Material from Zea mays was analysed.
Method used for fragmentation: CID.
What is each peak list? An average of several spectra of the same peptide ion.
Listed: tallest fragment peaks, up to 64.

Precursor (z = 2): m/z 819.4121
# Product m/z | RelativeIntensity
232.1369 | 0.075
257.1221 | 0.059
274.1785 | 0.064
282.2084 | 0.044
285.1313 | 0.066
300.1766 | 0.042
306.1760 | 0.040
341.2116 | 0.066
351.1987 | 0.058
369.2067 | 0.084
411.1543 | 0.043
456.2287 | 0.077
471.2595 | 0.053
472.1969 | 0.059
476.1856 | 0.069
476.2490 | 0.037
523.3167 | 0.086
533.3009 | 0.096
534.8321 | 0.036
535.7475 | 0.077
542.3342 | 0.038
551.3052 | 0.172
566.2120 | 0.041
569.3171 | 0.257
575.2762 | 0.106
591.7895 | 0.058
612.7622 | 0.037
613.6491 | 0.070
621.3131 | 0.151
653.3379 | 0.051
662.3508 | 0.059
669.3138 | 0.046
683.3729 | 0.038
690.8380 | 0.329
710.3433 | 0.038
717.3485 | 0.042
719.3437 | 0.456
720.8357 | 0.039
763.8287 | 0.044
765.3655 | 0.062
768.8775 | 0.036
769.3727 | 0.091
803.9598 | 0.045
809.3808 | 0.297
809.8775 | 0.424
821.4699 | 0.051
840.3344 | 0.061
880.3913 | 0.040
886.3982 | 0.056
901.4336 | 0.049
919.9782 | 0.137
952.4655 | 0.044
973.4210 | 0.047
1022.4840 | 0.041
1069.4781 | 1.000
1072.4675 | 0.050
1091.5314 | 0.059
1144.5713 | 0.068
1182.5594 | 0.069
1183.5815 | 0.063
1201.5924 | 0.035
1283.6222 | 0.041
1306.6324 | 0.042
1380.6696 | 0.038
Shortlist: {"TVGPTLPSFYLDDGR": "99%"}
Chemical formula: C74H112N18O24; Monoisotopic mass: 1636.8097 Da; Explained intensity: 46%; Bonds covered: 8 of 14; Order not shown by the fragments: P7-Y10, L11-D13, G14-R15
Explained peaks: 232.1369 is y2 | 369.2067 is GPTL internal | 456.2287 is b5 | 551.3052 is b6-H2O | 569.3171 is b6 | 575.2762 is y5 | 591.7895 is y10++ | 690.8380 is y12++ | 710.3433 is y13-H2O++ | 719.3437 is y13++ | 768.8775 is y14++ | 1069.4781 is y9 | 1182.5594 is y10 | 1183.5815 is y10 isotope | 1283.6222 is y11 | 1380.6696 is y12